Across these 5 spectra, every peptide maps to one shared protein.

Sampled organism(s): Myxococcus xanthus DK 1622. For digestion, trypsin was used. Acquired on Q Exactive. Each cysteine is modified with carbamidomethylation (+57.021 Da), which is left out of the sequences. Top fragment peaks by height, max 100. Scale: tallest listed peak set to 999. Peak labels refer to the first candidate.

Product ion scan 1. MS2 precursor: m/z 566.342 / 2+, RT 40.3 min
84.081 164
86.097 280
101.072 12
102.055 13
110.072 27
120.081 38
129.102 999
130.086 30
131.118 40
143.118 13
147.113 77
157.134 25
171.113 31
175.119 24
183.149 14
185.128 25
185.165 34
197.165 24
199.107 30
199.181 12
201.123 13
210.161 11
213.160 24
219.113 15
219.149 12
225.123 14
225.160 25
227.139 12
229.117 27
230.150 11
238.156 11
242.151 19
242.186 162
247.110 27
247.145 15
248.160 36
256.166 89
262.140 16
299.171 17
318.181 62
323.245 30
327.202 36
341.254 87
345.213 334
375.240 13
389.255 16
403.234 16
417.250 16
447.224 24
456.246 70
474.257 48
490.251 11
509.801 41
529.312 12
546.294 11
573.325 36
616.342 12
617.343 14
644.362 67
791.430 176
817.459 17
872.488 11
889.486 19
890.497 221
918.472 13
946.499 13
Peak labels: 129.102 (y1-H2O), 345.213 (y3), 86.097 (immonium L/I), 890.497 (y8), 791.430 (y7), 84.081 (immonium K-NH3), 242.186 (b2), 341.254 (b3), 147.113 (y1), 456.246 (y4-H2O), 644.362 (y6), 318.181 (internal VFA), 474.257 (y4), 509.801 (y9^2+), 120.081 (immonium F), 573.325 (y5), 248.160 (y2), 327.202 (y3-H2O), 171.113 (internal AV), 130.086 (y1-NH3), 323.245 (b3-H2O), 199.107 (internal PT), 229.117 (internal VE), 225.160 (b2-NH3), 447.224 (internal FAVE), 417.250 (internal VFAV), 219.113 (internal FA), 247.145 (internal VF), 375.240 (internal KVF), 201.123 (internal VE-CO), 102.055 (immonium E), 143.118 (internal AV-CO), 219.149 (internal VF-CO), 872.488 (y8-H2O), 230.150 (y2-H2O)
Proposed peptides:
* LKVFAVEPTK, 0.99

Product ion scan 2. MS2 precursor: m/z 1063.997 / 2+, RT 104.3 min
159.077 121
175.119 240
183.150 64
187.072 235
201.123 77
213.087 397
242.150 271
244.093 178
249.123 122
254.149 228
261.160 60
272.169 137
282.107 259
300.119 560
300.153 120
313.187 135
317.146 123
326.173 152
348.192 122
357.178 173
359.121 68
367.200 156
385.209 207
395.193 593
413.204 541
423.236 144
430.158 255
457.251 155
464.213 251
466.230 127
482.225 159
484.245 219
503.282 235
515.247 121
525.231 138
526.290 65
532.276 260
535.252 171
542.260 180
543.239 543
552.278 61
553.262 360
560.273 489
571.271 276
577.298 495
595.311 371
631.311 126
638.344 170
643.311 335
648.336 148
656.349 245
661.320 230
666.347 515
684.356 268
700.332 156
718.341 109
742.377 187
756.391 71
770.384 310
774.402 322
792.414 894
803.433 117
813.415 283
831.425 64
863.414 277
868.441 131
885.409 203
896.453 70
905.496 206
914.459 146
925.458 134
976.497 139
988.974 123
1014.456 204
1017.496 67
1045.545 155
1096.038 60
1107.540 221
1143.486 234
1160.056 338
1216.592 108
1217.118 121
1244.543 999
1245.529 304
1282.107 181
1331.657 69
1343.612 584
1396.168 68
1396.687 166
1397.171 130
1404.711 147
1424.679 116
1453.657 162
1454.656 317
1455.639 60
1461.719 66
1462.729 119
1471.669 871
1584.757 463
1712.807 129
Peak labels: 1244.543 (y10), 1471.669 (y12), 1343.612 (y11), 543.239 (b6), 1584.757 (y13), 1454.656 (y12-NH3), 770.384 (y6), 242.150 (internal GAI), 175.119 (y1), 187.072 (b2), 1143.486 (y9), 1014.456 (y8), 885.409 (y7), 244.093 (internal DGA), 357.178 (internal ALDG), 535.252 (y4-NH3), 1453.657 (y12-H2O), 423.236 (y3), 525.231 (b6-H2O), 313.187 (internal AIQ), 1712.807 (y15), 515.247 (a6), 159.077 (a2), 300.153 (b3), 552.278 (y4)
Proposed peptides:
* DALDGAIQVTEEDAFEFTR, 0.99

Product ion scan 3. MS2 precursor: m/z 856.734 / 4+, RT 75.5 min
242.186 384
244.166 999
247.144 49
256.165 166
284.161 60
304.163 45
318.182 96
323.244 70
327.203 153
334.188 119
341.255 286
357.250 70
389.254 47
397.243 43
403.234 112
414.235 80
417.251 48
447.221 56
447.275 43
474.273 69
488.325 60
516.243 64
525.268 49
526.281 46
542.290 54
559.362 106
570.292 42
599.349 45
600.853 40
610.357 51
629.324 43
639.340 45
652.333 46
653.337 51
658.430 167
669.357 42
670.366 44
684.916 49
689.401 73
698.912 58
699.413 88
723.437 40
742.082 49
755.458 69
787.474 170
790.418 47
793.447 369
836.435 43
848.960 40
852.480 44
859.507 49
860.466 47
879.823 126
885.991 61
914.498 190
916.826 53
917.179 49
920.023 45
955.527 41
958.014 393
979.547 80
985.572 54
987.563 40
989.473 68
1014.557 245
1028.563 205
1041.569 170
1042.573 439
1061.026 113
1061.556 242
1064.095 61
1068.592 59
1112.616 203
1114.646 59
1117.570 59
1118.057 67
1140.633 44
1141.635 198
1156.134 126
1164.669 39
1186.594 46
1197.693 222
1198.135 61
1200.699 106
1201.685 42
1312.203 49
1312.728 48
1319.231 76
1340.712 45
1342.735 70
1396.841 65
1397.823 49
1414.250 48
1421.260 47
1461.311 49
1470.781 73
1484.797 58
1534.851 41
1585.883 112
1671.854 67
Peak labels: 244.166 (y2), 958.014 (y20^2+), 242.186 (b2), 793.447 (y16^2+), 341.255 (b3), 1014.557 (y21^2+), 1197.693 (y12), 1028.563 (y31^3+), 1112.616 (y23^2+), 914.498 (y19^2+), 787.474 (b7), 658.430 (b6), 327.203 (internal PTK), 1156.134 (y24^2+), 879.823 (y27^3+), 1585.883 (y16), 1200.699 (b11), 559.362 (b5), 318.182 (internal VFA), 699.413 (b13^2+ isotope), 979.547 (y30^3+), 414.235 (internal PTKS), 1319.231 (y27^2+), 689.401 (y7), 323.244 (b3-H2O), 357.250 (y3), 755.458 (b14^2+), 885.991 (y18^2+), 1064.095 (y22^2+), 488.325 (b4), 284.161 (internal SPV), 698.912 (b13^2+), 447.221 (internal FAVE), 985.572 (b9), 610.357 (internal PTKSPV), 859.507 (y9), 247.144 (internal VF), 742.082 (y23^3+), 417.251 (internal VFAV), 599.349 (y12^2+), 920.023 (b18^2+), 852.480 (precursor-NH3^4+), 397.243 (internal SPVI), 987.563 (y10), 848.960 (y17-NH3^2+), 600.853 (b11^2+)
Proposed peptides:
* LKVFAVEPTKSPVISGGQPGPHPIQGIGAGFIPK, 0.99
Looks chimeric with: NLGDGIVPADALVTAGAR, charge 2, m/z 855.46; its peaks: 570.292 (b6), 669.357 (b7), 1041.569 (y11), 1140.633 (y12)

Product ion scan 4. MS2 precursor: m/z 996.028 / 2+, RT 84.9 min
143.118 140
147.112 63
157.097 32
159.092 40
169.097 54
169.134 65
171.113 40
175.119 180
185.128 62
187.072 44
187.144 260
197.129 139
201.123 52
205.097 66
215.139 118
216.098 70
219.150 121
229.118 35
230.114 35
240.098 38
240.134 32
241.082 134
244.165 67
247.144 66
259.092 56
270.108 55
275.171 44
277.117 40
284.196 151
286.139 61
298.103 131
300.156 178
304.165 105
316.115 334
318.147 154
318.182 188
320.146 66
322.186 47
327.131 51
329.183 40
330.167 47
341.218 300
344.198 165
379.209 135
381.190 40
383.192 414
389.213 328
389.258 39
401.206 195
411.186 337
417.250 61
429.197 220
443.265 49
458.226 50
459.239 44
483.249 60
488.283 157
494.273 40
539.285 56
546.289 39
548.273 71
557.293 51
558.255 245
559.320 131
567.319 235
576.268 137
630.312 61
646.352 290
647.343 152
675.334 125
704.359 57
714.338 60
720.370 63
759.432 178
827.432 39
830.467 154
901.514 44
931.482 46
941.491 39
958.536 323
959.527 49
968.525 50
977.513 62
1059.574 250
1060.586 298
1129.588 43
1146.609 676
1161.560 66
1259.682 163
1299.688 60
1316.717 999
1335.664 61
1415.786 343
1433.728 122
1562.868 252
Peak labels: 1316.717 (y14), 1146.609 (y12), 1415.786 (y15), 411.186 (b4-H2O), 316.115 (b3), 389.213 (y3), 958.536 (y10), 1060.586 (y11 isotope), 646.352 (y6), 1562.868 (y16), 1059.574 (y11), 558.255 (b5-H2O), 429.197 (b4), 401.206 (a4), 318.182 (internal GIF), 759.432 (y7), 300.156 (internal EGI), 1259.682 (y13), 488.283 (y4), 830.467 (y8), 647.343 (a6), 143.118 (internal GI-CO), 576.268 (b5), 241.082 (b2-H2O), 559.320 (y5), 298.103 (b3-H2O), 675.334 (b6), 219.150 (internal FV-CO), 304.165 (internal FVG), 548.273 (a5), 247.144 (internal FV), 147.112 (y1), 185.128 (internal AL), 417.250 (internal GIFV), 1299.688 (y14-NH3), 714.338 (b7-H2O), 259.092 (b2), 201.123 (internal IS), 187.072 (internal EG), 275.171 (y2), 901.514 (y9), 1129.588 (y12-NH3), 171.113 (internal GI), 827.432 (b8-H2O), 941.491 (y10-NH3), 230.114 (internal TGA), 157.097 (internal VG)
Proposed peptides:
* EEGIFVGISTGAALSAVNQK, 0.99

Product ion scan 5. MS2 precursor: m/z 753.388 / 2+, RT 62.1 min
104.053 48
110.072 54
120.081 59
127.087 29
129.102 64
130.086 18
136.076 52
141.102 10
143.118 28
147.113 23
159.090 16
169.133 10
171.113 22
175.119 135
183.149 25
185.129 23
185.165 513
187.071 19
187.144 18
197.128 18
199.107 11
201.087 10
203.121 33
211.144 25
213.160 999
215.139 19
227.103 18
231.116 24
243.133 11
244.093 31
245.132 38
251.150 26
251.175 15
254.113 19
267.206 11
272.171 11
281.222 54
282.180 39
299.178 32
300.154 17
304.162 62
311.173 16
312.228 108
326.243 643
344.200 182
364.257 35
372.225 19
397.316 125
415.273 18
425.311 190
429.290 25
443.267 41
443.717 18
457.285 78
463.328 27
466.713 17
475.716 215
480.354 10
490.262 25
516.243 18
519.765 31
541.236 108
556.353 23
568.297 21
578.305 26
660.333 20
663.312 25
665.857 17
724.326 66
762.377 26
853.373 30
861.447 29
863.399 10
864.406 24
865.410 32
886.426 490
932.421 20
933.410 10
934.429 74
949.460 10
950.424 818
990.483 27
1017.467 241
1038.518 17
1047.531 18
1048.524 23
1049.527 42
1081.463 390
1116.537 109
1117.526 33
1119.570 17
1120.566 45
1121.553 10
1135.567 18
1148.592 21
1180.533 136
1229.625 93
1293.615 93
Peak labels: 213.160 (b2), 950.424 (y8), 326.243 (b3), 185.165 (a2), 886.426 (y8-CH4SO), 1081.463 (y9), 1017.467 (y9-CH4SO), 475.716 (y8^2+), 425.311 (b4), 344.200 (internal LVM), 1180.533 (y10), 175.119 (y1), 397.316 (a4), 1116.537 (y10-CH4SO), 312.228 (internal VLV), 541.236 (y9^2+), 1229.625 (y11-CH4SO), 1293.615 (y11), 724.326 (y6), 304.162 (y2), 104.053 (immonium M), 443.267 (internal VLVM), 203.121 (internal VM-CO), 853.373 (y7), 490.262 (y4), 231.116 (internal VM), 556.353 (b5), 660.333 (y6-CH4SO), 932.421 (y8-H2O), 443.717 (y8-CH4SO^2+), 227.103 (internal PE), 466.713 (y8-H2O^2+), 199.107 (internal PE-CO)
Proposed peptides:
* LVLVMPESM[Oxidation]SVER, 0.99

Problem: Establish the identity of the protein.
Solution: Cysteine synthase (cysK, Q1DC00).

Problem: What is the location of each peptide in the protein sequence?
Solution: LVLVMPESMSVER (88-100), LKVFAVEPTK (195-204), LKVFAVEPTKSPVISGGQPGPHPIQGIGAGFIPK (195-228), DALDGAIQVTEEDAFEFTR (233-251), EEGIFVGISTGAALSAVNQK (256-275).

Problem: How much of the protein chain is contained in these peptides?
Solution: covered=86; length=306 residues; coverage=28%